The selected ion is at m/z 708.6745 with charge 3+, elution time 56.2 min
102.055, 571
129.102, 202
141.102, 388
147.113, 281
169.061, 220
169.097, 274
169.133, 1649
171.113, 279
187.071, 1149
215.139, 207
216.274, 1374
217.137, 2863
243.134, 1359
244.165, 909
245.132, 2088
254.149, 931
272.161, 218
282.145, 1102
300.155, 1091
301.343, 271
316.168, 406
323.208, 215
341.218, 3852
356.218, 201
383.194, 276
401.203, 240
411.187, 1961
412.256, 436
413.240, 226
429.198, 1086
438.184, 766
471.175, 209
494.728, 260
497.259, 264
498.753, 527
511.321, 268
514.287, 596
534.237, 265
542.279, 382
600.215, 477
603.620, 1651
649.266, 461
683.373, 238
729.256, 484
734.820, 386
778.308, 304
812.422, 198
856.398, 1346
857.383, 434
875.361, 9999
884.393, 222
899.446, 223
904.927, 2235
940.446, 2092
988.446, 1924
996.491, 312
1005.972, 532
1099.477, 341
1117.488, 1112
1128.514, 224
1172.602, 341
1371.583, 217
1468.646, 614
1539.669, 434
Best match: IMAPPERDMSPSEGDVAPPK, 0.99
Modifications: none | Intensity explained: 39% | Bond coverage: 13 of 19 | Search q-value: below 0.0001 | From protein: Capping protein inhibiting regulator of actin like (Cracdl, E9Q3M9) | Location: 561-580 | Species: Mus musculus | Neutral mass: 2123.002 Da | Order not fixed by the main ion series: P5-S10, G14-D15
Interpreted peaks: [(102.055, "immonium E"), (129.102, "y1-H2O"), (147.113, "y1"), (171.113, "y3²⁺"), (217.137, "a2"), (244.165, "y2"), (245.132, "b2"), (316.168, "b3"), (323.208, "y3-H2O"), (341.218, "y3"), (383.194, "internal-DVAP"), (412.256, "y4"), (498.753, "y10²⁺"), (511.321, "y5"), (603.620, "y17³⁺"), (683.373, "y7"), (812.422, "y8"), (856.398, "y16²⁺"), (899.446, "y9"), (904.927, "y17²⁺"), (940.446, "y18²⁺"), (996.491, "y10"), (1005.972, "y19²⁺"), (1128.514, "b10")]
Apparently also in the isolation window: EGLELPEDEEEK, charge 2, m/z 708.82; its peaks: b2 187.071, b3 300.155, b4 429.198, y4 534.237, b5 542.279, y5 649.266, y6 778.308, y7 875.361, y8 988.446, y9 1117.488

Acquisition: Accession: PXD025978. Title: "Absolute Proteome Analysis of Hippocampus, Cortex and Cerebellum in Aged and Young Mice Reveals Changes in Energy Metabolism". Species of origin: Mus musculus. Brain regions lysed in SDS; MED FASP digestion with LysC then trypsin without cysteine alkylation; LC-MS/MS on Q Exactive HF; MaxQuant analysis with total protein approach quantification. Sample conditions: strain: C57BL/10J; extract: SDS lysate, MED FASP LysC and trypsin digest. Protein digestion was performed with trypsin. Instrument = Q Exactive HF; fragmentation = HCD.